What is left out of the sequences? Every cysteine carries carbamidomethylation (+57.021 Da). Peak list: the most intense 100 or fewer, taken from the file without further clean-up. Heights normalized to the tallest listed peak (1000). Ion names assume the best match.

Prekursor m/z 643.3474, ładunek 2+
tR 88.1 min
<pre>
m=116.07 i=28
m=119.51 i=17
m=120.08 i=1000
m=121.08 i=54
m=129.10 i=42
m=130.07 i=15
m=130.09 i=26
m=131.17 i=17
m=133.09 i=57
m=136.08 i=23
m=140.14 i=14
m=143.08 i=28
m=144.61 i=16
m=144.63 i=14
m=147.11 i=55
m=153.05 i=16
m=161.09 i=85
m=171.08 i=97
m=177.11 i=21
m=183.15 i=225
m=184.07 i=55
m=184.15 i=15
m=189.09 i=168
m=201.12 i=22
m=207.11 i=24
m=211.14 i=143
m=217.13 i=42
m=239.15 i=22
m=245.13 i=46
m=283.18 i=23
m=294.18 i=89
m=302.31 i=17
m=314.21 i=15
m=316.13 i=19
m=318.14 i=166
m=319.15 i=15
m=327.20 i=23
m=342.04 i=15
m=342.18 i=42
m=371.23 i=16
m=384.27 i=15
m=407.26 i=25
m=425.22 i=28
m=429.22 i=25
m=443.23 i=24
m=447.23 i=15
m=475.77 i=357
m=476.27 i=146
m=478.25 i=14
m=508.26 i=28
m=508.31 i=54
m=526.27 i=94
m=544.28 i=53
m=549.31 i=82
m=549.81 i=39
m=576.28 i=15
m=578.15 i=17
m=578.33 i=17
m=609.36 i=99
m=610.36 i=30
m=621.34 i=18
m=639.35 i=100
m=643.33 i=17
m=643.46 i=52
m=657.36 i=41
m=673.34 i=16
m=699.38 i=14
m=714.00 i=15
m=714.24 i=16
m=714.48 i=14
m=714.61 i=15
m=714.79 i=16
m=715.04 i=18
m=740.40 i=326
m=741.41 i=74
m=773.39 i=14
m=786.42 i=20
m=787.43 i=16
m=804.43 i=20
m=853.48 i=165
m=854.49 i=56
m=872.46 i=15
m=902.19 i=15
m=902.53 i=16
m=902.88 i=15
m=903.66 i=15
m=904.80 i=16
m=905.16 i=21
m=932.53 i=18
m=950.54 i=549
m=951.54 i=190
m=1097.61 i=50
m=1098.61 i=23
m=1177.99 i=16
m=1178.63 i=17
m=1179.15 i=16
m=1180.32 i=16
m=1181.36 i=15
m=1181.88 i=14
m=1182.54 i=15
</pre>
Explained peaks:
  147.11 y1 +K
  294.18 y2 +F
  407.26 y3 +I
  508.31 y4 +T
  609.36 y5 +T
  740.40 y6 +M
  853.48 y7 +I
  950.54 y8 +P
  475.77 y8++
  1097.61 y9 +F
  549.31 y9++
  189.09 b2 +TS
  129.10 y1-H2O
  130.09 y1-NH3
  932.53 y8-H2O
  171.08 b2-H2O
  318.14 b3-H2O
  161.09 a2
  183.15 PI-CO internal
  211.14 PI internal
  217.13 FP-CO internal
  245.13 FP internal
  342.18 PIM internal
  443.23 PIMT internal
  447.23 IMTT internal
  544.28 PIMTT internal
  657.36 PIMTTI internal
  120.08 immonium F
  121.08 immonium F isotope
  184.15 PI-CO internal isotope
  319.15 b3-H2O isotope
  476.27 y8++ isotope
  549.81 y9++ isotope
  610.36 y5 isotope
  741.41 y6 isotope
  854.49 y7 isotope
  951.54 y8 isotope
  1098.61 y9 isotope
Candidates:
1) TSFPIMTTIFK (0.99)
Mods: none
Elemental formula: C61H96N12O16S
Calculated mass: 1284.6788 Da
Precursor mass error: +1.1 ppm
Backbone bonds with an ion: 9 of 10
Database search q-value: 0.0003
Protein: Ribonuclease III domain (A0A0F7SFG7)
Location: 74-84
Precursor neutral mass: 1284.680 Da

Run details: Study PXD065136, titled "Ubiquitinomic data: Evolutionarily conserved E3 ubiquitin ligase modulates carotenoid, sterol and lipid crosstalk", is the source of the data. Origin (species): Phaffia rhodozyma. The sample: strain: CBS 6938; material: cells; time: 12 h culture; extract: K-ε-GG ubiquitin remnant peptide enrichment. Peptides were generated by digestion with trypsin. Spectra were recorded on Q Exactive HF-X using HCD fragmentation.